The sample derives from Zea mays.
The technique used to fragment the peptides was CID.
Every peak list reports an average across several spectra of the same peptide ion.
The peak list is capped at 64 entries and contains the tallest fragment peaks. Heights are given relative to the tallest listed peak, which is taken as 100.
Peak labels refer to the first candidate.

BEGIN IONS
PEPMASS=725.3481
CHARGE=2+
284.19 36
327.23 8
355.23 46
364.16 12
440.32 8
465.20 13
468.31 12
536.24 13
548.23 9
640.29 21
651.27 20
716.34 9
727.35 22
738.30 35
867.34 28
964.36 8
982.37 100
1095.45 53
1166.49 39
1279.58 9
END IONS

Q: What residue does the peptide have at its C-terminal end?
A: K, lysine.

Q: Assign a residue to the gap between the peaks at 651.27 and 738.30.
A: Spacing 87.03 -> serine (S), residue mass 87.03.

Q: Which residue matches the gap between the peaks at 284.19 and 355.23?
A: A residue mass of 71.04, that of alanine (A), matches the observed gap of 71.04.

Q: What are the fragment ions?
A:
- 364.16: y3
- 465.20: y4
- 536.24: y5
- 651.27: y6
- 738.30: y7
- 867.34: y8
- 982.37: y9
- 1095.45: y10
- 548.23: y10++
- 1166.49: y11
- 1279.58: y12
- 640.29: y12++
- 284.19: b3
- 355.23: b4
- 468.31: b5
- 964.36: y9-H2O
- 327.23: a4
- 440.32: a5
- 716.34: precursor-H2O++

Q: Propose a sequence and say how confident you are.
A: GILAIDESN(+0.98)ATC(+57.02)GK
Confidence in the match: firm
Also possible: none

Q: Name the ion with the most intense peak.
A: The identity of the m/z 982.37 peak is y9: the last 9 residues (DESNATCGK), charge 1+.

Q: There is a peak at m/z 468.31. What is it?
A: It is b5 at m/z 468.31: the first 5 residues (GILAI), charge 1+.

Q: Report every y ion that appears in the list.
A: y3, y4, y5, y6, y7, y8, y9, y10, y11 and y12.

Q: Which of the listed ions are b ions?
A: b3, b4 and b5.